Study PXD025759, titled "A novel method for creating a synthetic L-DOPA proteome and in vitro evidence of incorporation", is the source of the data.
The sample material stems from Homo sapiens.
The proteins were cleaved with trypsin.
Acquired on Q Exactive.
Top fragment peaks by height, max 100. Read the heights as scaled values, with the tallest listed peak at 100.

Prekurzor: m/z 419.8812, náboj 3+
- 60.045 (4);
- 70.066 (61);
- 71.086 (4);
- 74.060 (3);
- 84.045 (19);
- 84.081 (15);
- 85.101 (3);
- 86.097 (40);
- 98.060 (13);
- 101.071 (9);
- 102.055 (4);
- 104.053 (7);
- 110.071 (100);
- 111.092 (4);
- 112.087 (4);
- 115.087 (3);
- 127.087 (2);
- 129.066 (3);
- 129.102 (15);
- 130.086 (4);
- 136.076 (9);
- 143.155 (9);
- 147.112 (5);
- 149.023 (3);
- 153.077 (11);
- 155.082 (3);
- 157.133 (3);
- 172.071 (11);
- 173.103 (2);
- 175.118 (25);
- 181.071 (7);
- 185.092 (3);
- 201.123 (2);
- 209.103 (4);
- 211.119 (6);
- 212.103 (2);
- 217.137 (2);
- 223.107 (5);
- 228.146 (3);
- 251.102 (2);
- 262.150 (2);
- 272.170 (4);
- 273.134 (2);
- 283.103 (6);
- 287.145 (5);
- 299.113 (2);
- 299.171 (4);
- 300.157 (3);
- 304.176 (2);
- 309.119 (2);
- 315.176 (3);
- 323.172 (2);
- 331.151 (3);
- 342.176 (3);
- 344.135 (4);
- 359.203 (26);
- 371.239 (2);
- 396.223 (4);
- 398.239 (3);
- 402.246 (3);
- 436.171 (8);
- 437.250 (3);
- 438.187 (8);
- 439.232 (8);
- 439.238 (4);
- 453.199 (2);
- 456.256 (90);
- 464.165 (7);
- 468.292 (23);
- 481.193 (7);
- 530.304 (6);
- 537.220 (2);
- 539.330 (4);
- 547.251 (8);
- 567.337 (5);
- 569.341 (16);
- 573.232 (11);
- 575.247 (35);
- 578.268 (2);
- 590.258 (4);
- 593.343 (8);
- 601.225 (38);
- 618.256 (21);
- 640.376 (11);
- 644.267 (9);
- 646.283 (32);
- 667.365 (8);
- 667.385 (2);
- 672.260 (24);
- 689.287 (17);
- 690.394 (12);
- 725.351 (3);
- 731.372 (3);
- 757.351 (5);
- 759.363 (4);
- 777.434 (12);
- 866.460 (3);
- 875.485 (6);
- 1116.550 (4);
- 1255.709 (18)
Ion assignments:
175.118,y1
262.150,y2
359.203,y3
456.256,y4
569.341,y5
640.376,y6
777.434,y7
181.071,b1
344.135,b2
481.193,b3
618.256,b4
689.287,b5
342.176,y3-NH3
439.232,y4-NH3
153.077,a1
453.199,a3
590.258,a4
185.092,internal-PS
209.103,internal-HA
438.187,internal-YHH
60.045,immonium S
70.066,immonium P
86.097,immonium L/I
110.071,immonium H
112.087,immonium R-NH3
136.076,immonium Y
Best candidate: [Carbamyl]-HYHHALPPSR, probability 75%; or anything else, probability 25%
Precursor neutral mass: 1256.622 Da